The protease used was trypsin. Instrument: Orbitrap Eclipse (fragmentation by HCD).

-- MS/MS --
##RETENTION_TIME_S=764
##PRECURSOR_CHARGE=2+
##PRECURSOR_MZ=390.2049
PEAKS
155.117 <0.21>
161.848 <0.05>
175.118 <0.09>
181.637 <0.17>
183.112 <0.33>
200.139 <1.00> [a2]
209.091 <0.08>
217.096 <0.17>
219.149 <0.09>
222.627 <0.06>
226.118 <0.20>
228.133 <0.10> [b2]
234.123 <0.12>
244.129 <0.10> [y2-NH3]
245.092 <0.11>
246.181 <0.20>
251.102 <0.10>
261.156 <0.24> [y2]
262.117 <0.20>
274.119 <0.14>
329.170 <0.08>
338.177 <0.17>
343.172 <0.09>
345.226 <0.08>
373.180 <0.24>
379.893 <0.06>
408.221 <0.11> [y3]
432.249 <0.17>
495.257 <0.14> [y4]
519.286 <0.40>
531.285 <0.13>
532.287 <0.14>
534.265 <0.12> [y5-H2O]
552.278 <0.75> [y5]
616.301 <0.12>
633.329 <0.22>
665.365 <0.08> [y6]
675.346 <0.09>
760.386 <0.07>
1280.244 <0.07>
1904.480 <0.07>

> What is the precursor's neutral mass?
778.395 Da, i.e. (m/z − 1.00728) × 2.

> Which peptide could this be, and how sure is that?
1. NLGSFNK [confident]